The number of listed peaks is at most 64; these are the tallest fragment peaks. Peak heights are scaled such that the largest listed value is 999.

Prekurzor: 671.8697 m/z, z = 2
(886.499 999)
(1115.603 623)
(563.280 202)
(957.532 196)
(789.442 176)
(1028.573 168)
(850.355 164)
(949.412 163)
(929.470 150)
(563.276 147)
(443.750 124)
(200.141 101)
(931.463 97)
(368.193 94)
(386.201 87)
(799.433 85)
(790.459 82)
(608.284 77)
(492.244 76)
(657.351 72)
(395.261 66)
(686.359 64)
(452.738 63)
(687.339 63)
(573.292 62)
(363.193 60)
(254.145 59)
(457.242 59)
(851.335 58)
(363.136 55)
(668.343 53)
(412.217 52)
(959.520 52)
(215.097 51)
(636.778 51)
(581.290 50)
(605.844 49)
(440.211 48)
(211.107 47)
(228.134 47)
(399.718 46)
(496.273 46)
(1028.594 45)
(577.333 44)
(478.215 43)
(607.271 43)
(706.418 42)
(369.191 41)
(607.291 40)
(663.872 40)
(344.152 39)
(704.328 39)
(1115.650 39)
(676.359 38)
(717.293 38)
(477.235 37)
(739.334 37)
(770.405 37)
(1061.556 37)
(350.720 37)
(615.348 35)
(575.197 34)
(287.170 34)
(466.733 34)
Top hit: NISAAPLIAETSR
Conf.: secure, 99%
Formula: C57H99N17O20; Error: -0.3 ppm; Backbone bonds with an ion: 9 of 12; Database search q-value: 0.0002; Order not shown by the fragments: N1-I2, T11-R13
Identified fragments: y3+ +TSR 363.193, y4+ +E 492.244, y5+ +A 563.280, y6+ +I 676.359, y7+ +L 789.442, y8+ +P 886.499, y8++ 443.750, y9+ +A 957.532, y10+ +A 1028.573, y11+ +S 1115.603, b2+ +NI 228.134, b4+ +SA 386.201, b5+ +A 457.242, y12-H2O++ 605.844, b2-NH3+ 211.107, b4-H2O+ 368.193, b5-NH3+ 440.211, a2+ 200.141, a3+ 287.170

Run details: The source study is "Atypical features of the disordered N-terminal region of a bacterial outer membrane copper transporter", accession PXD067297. Sample source (organism): Caulobacter vibrioides NA1000. Experimental condition: strain: NA1000; medium: PYE. Protease used: trypsin. Analysis was carried out on timsTOF Pro.